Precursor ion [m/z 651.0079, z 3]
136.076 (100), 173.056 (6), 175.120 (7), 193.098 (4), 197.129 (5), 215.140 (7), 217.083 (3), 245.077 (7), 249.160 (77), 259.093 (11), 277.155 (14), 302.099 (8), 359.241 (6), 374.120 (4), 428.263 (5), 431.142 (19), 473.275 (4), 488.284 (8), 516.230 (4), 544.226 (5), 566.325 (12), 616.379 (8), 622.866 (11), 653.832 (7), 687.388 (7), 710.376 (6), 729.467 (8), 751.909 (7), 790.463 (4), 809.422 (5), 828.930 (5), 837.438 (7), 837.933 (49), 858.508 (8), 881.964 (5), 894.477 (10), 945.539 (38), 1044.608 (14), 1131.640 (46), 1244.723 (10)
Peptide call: YLGDEEISVSELKEAIR
How sure: very strong
Chemical formula: C85H139N21O31
Theoretical neutral mass: 1949.9946 Da
Precursor mass error: +3.7 ppm
Matched intensity: 90%
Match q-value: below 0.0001
Protein match: Elongation factor G (fusA, P68790)
Protein positions: 229-245
Observed mass: 1950.002 Da
Order taken from the database: A15-I16
Fragment annotation: y1 175.120 | y3 359.241 | y4 488.284 | y5 616.379 | y6 729.467 | y7 858.508 | y8 945.539 | y8++ 473.275 | y9 1044.608 | y10 1131.640 | y10++ 566.325 | y11 1244.723 | y11++ 622.866 | y12++ 687.388 | y13++ 751.909 | y14++ 809.422 | y15++ 837.933 | y16++ 894.477 | b2 277.155 | y15-H2O++ 828.930 | a2 249.160 | int GD 173.056 | int SE 217.083 | int DE 245.077 | int EE 259.093 | int GDE 302.099 | int DEE 374.120 | int GDEE 431.142 | Imm-Y 136.076

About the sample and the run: Taxonomy: Staphylococcus aureus. The sample: material: cytoplasmic proteins; method: label-free nanoLC-MS/MS. The protease here was trypsin.